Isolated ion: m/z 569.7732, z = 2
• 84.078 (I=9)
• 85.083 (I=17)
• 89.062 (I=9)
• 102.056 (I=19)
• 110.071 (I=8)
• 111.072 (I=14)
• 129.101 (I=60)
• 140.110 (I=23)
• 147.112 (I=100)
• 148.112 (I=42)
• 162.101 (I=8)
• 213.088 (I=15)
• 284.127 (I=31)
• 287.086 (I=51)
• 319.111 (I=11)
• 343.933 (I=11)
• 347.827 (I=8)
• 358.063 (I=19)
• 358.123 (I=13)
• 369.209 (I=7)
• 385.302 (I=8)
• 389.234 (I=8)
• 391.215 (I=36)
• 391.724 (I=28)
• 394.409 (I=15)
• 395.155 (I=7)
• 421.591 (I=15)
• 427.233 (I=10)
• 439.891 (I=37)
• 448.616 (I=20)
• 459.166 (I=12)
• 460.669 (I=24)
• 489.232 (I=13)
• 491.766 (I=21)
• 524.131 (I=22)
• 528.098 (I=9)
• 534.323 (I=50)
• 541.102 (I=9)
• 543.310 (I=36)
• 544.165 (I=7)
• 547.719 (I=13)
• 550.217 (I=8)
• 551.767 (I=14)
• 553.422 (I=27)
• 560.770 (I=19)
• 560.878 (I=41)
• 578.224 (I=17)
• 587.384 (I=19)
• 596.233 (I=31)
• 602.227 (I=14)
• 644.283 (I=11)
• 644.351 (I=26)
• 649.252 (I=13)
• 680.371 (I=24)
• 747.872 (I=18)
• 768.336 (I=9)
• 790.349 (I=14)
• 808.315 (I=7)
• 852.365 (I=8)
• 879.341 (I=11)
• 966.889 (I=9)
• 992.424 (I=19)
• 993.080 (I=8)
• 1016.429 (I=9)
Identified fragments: imm. E at 102.056, imm. H at 110.071, y1-H2O at 129.101, y1 at 147.112, b2 at 287.086, b3 at 358.123, y7^2 at 391.215, b4 at 459.166, y5 at 543.310, parent-H2O^2 at 560.770, b5-H2O at 578.224, b5 at 596.233, y6 at 680.371, b7 at 808.315, b8 at 879.341, b9 at 992.424
Proposed peptide: [Formyl]-EEATHPDALK (confidence 80%)

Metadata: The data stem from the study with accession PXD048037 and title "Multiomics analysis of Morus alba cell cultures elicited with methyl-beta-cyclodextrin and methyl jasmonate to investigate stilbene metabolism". Sample species: Morus alba. The sample: material: suspension culture cells; extract: total protein, phenol extraction, tryptic digest; time: 24 h. Peptides were produced with trypsin as the protease. Spectra were acquired by CID fragmentation; the instrument was 6550 iFunnel Q-TOF LC/MS.